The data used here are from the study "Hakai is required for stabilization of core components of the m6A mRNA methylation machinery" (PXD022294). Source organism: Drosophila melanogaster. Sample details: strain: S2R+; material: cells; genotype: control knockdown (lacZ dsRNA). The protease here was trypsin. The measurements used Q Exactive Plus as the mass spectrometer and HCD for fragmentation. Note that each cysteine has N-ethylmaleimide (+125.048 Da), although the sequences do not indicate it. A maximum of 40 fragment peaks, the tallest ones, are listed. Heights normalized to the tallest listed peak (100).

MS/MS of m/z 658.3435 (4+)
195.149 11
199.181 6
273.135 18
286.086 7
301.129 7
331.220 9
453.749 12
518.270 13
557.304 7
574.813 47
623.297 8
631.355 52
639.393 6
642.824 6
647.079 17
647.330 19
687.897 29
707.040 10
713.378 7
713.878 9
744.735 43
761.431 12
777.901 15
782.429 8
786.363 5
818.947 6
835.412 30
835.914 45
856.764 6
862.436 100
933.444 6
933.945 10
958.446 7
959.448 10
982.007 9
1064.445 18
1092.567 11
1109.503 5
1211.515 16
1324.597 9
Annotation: y2 = 331.22, y7^2 = 453.75, y8^2 = 518.27, y9^2 = 574.81, y10^2 = 631.36, y11^2 = 687.90, y12^2 = 761.43, y13^2 = 818.95, y16^2 = 982.01, y17^3 = 707.04, y18^3 = 744.74, y19^3 = 782.43, b2 = 286.09, b9 = 1109.50
Possible identities: {"CGILRPNDDFLILEGKEFNRR": 0.99}
Monoisotopic mass: 2629.3435 Da
Share of listed intensity explained: 39%
Backbone bonds with an ion: 12 of 20
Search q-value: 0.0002
Protein's organism: Drosophila melanogaster
Neutral mass: 2629.345 Da
Residues whose order the peaks leave open: C1-G2, P6-D8, G15-N19